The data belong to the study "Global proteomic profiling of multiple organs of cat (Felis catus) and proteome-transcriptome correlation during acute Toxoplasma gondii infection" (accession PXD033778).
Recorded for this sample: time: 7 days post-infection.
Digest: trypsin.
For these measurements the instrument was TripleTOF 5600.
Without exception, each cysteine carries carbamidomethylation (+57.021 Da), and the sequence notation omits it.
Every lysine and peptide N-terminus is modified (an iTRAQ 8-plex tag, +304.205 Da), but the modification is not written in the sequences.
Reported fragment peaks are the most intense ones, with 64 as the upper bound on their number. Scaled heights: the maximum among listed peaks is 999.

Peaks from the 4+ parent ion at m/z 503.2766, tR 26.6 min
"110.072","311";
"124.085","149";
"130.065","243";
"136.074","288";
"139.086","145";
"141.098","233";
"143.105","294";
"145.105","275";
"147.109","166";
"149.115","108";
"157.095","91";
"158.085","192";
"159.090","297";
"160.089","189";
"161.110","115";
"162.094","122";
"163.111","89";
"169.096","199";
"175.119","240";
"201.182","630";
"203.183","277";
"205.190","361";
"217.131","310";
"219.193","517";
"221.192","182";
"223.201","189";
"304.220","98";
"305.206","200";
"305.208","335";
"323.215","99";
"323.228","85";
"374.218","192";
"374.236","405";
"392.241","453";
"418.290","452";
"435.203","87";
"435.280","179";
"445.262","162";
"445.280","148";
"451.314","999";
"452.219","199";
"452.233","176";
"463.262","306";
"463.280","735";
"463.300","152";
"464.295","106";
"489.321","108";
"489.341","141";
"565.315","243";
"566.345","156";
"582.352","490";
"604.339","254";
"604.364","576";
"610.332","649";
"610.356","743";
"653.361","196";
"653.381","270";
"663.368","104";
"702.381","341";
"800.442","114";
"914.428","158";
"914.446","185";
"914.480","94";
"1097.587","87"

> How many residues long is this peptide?
Peptide length = 16 residues.

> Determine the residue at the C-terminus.
Arginine, R.

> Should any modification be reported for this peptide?
No, there is none to report.

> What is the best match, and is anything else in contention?
IADLPPANPDHIGGYR
Conf.: 0.99

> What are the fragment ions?
y1+ +R (175.119), y4+ +GGY (452.219), y5+ +I (565.315), y6+ +H (702.381), y8+ +PD (914.446), b1+ +I (418.290), b2+ +A (489.341), b3+ +D (604.364), y4-NH3+ (435.203), imm H (110.072), imm Y (136.074)

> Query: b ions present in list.
b1, b2 and b3.

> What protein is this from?
EF-hand domain-containing protein (SLC25A12, A0ABI7Z8B5), residues 627 to 642.

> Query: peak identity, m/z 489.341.
m/z 489.341 is labelled b2+, which refers to the first 2 residues (IA), charge 1+.

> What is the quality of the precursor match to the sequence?
Calculated m/z 503.2732 implies an error of +6.7 ppm.